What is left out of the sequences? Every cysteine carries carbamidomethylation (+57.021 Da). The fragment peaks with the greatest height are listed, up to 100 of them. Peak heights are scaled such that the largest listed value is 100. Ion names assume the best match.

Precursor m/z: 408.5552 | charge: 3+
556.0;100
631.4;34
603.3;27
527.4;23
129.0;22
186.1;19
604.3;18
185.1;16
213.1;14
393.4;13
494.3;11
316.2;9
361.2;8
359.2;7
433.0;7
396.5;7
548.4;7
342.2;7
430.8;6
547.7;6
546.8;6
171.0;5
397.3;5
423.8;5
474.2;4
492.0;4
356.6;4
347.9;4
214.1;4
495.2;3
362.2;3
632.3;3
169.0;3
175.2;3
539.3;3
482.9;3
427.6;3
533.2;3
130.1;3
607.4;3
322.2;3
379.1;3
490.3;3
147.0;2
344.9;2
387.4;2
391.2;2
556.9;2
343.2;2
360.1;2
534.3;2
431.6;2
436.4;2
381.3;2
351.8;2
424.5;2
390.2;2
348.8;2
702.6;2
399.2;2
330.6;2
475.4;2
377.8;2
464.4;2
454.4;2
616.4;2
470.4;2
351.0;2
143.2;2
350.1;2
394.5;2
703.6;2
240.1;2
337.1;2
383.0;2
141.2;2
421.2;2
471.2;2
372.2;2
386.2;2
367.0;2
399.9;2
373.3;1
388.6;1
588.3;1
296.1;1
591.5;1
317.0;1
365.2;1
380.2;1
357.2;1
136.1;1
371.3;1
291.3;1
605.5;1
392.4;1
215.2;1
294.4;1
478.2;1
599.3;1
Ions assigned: 393.4 -> y3+, 494.3 -> y4+, 359.2 -> b3+, 495.2 -> y4+ 13C, 175.2 -> y1+, 607.4 -> y5+, 322.2 -> y2+, 360.1 -> b3+ 13C, 394.5 -> y3+ 13C
Putative peptide: KDDEKLTAFR isolated at M+1
Chance of being right: 90%
Calculated mass: 1221.6354 Da; Matched intensity: 9%

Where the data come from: The sample originates from Mus musculus. The protein sample was treated with trypsin for digestion. Mass spectrometer: LTQ Orbitrap Elite. Fragmentation method: CID. Low-resolution MS/MS; allow 0.5 m/z on fragment masses.